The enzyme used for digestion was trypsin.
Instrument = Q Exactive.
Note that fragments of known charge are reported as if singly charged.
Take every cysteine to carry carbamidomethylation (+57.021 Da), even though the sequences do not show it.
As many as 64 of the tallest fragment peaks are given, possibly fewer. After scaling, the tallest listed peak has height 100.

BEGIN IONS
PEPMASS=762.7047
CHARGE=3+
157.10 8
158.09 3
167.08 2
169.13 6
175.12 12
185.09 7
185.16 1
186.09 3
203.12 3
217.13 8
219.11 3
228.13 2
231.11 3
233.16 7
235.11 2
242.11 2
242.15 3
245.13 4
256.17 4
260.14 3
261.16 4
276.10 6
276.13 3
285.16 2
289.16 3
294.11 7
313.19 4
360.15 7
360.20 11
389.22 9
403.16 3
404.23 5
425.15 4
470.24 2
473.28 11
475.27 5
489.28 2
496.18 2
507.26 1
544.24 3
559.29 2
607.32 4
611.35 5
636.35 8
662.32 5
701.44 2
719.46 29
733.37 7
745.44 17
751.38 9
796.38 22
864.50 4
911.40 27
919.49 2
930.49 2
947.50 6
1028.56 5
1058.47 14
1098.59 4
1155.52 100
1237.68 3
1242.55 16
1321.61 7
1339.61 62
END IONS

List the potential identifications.
FLQFASGPVPSPFDCYLANR
Confidence: very high

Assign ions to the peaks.
175.12,y1 +R
289.16,y2 +N
360.20,y3 +A
473.28,y4 +L
636.35,y5 +Y
796.38,y6 +C
911.40,y7 +D
1058.47,y8 +F
1155.52,y9 +P
1242.55,y10 +S
1339.61,y11 +P
261.16,b2 +FL
389.22,b3 +Q
607.32,b5 +FA
751.38,b7 +SG
947.50,b9 +PV
158.09,y1-NH3
1321.61,y11-H2O
733.37,b7-H2O
233.16,a2
157.10,PS-CO internal
167.08,PS-H2O internal
185.09,PS internal
186.09,AN internal
217.13,PF-CO internal
219.11,FA internal
242.11,SGP internal
242.15,LQ internal
245.13,PF internal
276.13,QF internal
360.15,PFD internal
544.24,PSPFD internal

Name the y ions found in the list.
y1, y2, y3, y4, y5, y6, y7, y8, y9, y10 and y11.

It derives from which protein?
cystathionine gamma-lyase (NEMVEDRAFT_v1g184363, A7S143), residues 236 to 255.